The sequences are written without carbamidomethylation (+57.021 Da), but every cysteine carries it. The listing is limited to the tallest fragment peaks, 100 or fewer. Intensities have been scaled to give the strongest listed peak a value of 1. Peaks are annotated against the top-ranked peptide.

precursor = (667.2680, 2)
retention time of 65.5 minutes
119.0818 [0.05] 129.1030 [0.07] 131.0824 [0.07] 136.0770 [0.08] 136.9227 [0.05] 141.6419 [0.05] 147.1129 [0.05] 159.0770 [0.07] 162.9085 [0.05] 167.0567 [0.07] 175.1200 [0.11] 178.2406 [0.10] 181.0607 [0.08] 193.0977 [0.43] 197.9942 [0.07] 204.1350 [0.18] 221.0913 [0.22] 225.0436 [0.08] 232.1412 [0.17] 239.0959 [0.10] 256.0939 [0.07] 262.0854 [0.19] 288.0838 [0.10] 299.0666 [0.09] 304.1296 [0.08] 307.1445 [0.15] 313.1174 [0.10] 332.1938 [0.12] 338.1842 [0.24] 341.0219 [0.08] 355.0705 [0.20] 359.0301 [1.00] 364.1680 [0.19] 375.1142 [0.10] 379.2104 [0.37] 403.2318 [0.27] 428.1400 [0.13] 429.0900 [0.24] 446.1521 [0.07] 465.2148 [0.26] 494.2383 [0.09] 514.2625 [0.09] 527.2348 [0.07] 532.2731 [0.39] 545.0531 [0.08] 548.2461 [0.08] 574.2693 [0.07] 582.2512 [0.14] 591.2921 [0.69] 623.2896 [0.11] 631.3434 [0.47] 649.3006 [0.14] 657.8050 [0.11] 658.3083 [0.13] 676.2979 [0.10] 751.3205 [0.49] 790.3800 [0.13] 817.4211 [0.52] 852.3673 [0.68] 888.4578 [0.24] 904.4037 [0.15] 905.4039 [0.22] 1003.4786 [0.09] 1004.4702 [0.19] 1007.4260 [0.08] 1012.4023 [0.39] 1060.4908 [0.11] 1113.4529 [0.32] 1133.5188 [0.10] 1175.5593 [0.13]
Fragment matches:
imm(Y) 136.0770
y1 175.1200
a2 193.0977
b2 221.0913
b3-H2O 304.1296
y3 379.2104
y4 494.2383
y5-NH3 574.2693
y5 591.2921
y6 751.3205
y7 852.3673
y8 1012.4023
y9 1113.4529
Suggested sequence: GYTCTCPDGFR, probability 99%
Explained intensity: 31%; Bonds covered: 8 of 10; Taxon: Caenorhabditis elegans; Residues whose order the peaks leave open: G1-Y2, G9-F10

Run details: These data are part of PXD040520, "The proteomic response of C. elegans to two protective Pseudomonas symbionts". The origin of the sample is Caenorhabditis elegans. The sample: material: whole body; genotype: wild type; treatment: Pseudomonas lurida MYb11; time: 12 h post L4 (young adult); medium: peptone-free medium plates. Protease used: trypsin. Fragmentation by HCD; spectra measured on Orbitrap Fusion Lumos.